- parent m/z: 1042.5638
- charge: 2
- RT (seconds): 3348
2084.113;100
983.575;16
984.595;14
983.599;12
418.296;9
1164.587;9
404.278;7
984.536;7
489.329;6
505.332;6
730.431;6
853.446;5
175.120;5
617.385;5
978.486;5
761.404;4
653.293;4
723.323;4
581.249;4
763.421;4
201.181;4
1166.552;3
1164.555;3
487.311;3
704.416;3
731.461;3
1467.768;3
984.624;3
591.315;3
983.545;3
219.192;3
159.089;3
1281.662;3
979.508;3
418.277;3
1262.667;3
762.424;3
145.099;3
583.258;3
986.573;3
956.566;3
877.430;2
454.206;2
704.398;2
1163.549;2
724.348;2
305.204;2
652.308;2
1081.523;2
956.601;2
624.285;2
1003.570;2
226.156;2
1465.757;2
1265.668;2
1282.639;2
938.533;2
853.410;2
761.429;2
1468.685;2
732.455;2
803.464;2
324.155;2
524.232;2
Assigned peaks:
y1 175.120
y7 853.446
b1 418.296
b2 489.329
b3 617.385
b4 704.416
b7 1003.570
precursor 2084.113
Best hit: (itraq8)-LAQSVAELDEVVSTYR (highly likely)
Modified residues: an iTRAQ 8-plex tag on the N-terminus | Molecular formula: C84[13C]7H150N23[15N]O31 | Calculated monoisotopic mass: 2083.1104 Da | Error: +1.3 ppm | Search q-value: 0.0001 | Measured neutral mass: 2083.113 Da | Order not fixed by the main ion series: V5-E7, L8-D9, E10-Y15

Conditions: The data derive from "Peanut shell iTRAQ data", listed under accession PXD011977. The specimen is from Arachis hypogaea. Experimental condition: run type: fraction series; material: shell; extract: high-pH reversed-phase peptide fraction; itraq channels: mixed treatment conditions. Digestion enzyme: trypsin. Spectra from TripleTOF 5600.